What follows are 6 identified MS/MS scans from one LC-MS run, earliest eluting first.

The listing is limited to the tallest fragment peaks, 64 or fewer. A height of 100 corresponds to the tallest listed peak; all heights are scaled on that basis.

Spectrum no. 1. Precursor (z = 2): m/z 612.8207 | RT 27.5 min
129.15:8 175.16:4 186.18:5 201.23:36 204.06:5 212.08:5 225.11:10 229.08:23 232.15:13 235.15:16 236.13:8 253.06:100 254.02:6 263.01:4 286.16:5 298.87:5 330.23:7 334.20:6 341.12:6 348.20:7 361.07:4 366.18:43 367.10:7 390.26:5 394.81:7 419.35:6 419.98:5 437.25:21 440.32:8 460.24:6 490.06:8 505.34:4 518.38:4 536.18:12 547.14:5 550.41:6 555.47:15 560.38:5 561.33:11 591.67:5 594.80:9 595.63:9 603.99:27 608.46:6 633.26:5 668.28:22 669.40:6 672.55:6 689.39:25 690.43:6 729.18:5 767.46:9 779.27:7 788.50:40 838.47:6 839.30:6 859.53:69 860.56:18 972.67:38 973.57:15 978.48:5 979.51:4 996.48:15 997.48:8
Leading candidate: DHLAVQTVEGR
Reliability: 99%
Mods: none
Molecular formula: C51H85N17O18
Calculated mass: 1223.6258 Da
Precursor error: +0.8 ppm
Matched peaks: [(253.06, "b2"), (859.53, "y8"), (366.18, "b3"), (788.50, "y7"), (972.67, "y9"), (603.99, "parent-H2O 2+"), (689.39, "y6"), (437.25, "b4"), (860.56, "y8 isotope"), (235.15, "b2-H2O"), (555.47, "y10 2+"), (973.57, "y9 isotope"), (232.15, "y2"), (536.18, "b5"), (561.33, "y5"), (225.11, "a2"), (348.20, "b3-H2O"), (367.10, "b3 isotope"), (394.81, "y7 2+"), (419.35, "b4-H2O"), (460.24, "y4"), (690.43, "y6 isotope"), (175.16, "y1"), (361.07, "y3"), (518.38, "b5-H2O")]

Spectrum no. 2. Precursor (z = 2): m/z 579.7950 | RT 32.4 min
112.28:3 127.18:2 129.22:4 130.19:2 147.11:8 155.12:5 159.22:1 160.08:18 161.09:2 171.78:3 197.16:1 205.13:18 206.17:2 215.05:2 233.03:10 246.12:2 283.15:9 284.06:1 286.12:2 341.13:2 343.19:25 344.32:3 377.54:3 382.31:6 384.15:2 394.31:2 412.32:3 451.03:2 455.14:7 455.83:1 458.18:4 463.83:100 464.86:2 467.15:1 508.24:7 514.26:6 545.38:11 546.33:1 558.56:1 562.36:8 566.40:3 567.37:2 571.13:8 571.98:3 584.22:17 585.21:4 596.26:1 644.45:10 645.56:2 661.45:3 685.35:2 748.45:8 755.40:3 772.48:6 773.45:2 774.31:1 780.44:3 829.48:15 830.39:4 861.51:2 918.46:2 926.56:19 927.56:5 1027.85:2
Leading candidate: MTPGQVSDPVK
Reliability: 99%
Mods: none
Molecular formula: C49H83N13O17S
Calculated mass: 1157.5751 Da
Precursor error: +0.3 ppm
Matched peaks: [(463.83, "y9 2+"), (343.19, "y3"), (926.56, "y9"), (205.13, "a2"), (829.48, "y8"), (545.38, "y5"), (644.45, "y6"), (233.03, "b2"), (147.11, "y1"), (514.26, "y10 2+"), (772.48, "y7"), (927.56, "y9 isotope"), (129.22, "y1-H2O"), (830.39, "y8 isotope"), (458.18, "y4"), (755.40, "y7-NH3"), (215.05, "b2-H2O"), (246.12, "y2"), (773.45, "y7 isotope"), (645.56, "y6 isotope"), (546.33, "y5 isotope")]

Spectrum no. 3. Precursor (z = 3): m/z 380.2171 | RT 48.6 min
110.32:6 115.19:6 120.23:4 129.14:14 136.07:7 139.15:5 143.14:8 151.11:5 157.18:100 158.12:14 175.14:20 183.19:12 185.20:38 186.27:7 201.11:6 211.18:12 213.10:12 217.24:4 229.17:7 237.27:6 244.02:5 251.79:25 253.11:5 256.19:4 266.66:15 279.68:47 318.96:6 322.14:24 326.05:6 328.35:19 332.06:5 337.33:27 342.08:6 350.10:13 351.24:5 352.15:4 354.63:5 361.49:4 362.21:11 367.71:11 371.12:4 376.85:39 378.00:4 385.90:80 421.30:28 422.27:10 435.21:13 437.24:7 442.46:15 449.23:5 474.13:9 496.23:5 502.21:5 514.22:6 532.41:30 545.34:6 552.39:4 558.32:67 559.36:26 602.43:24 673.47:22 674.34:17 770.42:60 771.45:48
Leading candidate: LAALPDHVFR
Reliability: 99%
Mods: none
Molecular formula: C53H83N15O13
Calculated mass: 1137.6295 Da
Precursor error: -0.0 ppm
Matched peaks: [(157.18, "a2 or y1-H2O"), (385.90, "y6 2+"), (558.32, "y4"), (770.42, "y6"), (279.68, "y4 2+"), (376.85, "y6-H2O 2+"), (185.20, "b2"), (421.30, "y3"), (337.33, "y5 2+"), (559.36, "y4 isotope"), (322.14, "y2"), (673.47, "y5"), (175.14, "y1"), (328.35, "y5-H2O 2+"), (442.46, "y7 2+"), (211.18, "y3 2+"), (422.27, "y3 isotope"), (256.19, "b3"), (120.23, "immonium F")]

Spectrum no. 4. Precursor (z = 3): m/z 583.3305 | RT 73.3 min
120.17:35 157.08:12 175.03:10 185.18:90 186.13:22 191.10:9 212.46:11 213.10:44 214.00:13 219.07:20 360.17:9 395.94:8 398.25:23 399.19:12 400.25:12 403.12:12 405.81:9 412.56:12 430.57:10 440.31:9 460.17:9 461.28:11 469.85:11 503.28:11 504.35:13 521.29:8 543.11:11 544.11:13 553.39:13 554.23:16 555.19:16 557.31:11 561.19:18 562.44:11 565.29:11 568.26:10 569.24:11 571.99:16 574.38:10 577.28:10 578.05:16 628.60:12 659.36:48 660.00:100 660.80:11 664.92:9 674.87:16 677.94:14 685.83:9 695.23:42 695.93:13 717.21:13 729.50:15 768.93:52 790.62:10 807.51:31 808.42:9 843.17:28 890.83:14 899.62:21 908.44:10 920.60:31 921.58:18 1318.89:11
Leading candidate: LVFAPDGKLFVTVGER
Reliability: 99%
Mods: none
Molecular formula: C82H130N20O22
Calculated mass: 1746.9669 Da
Precursor error: +1.6 ppm
Matched peaks: [(185.18, "a2"), (659.36, "y12 2+"), (213.10, "b2"), (695.23, "y13 2+"), (120.17, "immonium F"), (807.51, "y7"), (920.60, "y8"), (561.19, "y5"), (921.58, "y8 isotope"), (553.39, "y10 2+"), (157.08, "y1-H2O"), (577.28, "parent-H2O 3+"), (175.03, "y1"), (460.17, "y4"), (405.81, "b8-H2O 2+"), (360.17, "b3"), (808.42, "y7 isotope")]

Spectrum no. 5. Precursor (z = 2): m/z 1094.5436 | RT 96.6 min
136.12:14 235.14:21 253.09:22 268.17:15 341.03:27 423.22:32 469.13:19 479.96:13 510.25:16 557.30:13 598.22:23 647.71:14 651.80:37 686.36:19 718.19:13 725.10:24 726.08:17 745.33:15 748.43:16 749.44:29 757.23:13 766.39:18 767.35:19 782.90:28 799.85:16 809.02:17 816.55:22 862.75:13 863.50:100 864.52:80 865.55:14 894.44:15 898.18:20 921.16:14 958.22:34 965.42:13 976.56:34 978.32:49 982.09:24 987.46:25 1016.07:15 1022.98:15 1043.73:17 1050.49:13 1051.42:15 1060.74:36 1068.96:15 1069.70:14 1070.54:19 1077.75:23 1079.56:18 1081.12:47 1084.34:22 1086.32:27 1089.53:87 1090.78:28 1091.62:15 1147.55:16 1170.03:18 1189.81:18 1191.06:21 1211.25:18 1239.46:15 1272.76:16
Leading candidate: TDPNEQESVVLLPDLDGIHP
Reliability: 90%
Mods: none
Molecular formula: C95H150N24O35
Calculated mass: 2187.0695 Da
Precursor error: +1.4 ppm
Taxon: Methylorubrum extorquens
Matched peaks: [(863.50, "y8"), (1089.53, "y10"), (976.56, "y9"), (423.22, "y4"), (253.09, "y2"), (816.55, "y15 2+"), (235.14, "y2-H2O"), (766.39, "y7"), (748.43, "y7-H2O"), (557.30, "b5")]

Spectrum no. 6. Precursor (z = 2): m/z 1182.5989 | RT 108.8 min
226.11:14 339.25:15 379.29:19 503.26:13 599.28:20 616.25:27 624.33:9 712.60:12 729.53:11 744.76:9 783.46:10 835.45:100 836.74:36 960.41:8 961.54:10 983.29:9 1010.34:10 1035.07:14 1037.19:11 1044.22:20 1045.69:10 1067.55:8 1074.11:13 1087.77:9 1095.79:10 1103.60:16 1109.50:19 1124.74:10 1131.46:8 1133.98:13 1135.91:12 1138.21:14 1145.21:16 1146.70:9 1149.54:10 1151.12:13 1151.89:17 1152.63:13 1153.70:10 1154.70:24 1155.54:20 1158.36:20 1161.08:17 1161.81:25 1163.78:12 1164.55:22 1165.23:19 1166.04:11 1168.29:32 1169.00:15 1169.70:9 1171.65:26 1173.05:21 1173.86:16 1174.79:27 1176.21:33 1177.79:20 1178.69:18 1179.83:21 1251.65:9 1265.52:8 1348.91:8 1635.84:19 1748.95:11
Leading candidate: YNPGALIGDVISDTLPPFDFGR
Reliability: 90%
Mods: none
Molecular formula: C109H162N26O33
Calculated mass: 2363.1798 Da
Precursor error: +1.5 ppm
Taxon: Methylorubrum extorquens
Matched peaks: [(835.45, "y7"), (616.25, "b6"), (1164.55, "y10"), (599.28, "b6-NH3"), (1044.22, "y20 2+"), (379.29, "y3"), (1635.84, "y15"), (503.26, "b5"), (729.53, "b7"), (1748.95, "y16"), (1251.65, "y11"), (624.33, "y5-NH3")]

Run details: Biological source: Methylorubrum extorquens PA1. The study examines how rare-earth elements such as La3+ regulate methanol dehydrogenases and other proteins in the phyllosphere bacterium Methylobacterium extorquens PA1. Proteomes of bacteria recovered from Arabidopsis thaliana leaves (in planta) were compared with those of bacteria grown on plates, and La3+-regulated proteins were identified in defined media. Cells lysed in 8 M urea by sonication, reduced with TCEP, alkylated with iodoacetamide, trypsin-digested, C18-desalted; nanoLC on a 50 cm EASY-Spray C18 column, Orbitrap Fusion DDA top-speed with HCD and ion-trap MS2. Sample conditions: strain: PA1; material: bacterial cells; setting: in planta (Arabidopsis thaliana phyllosphere). Enzyme: trypsin. The fragmentation method was HCD, and the measurements were made on Orbitrap Fusion. Low-resolution MS/MS; allow 0.5 m/z on fragment masses.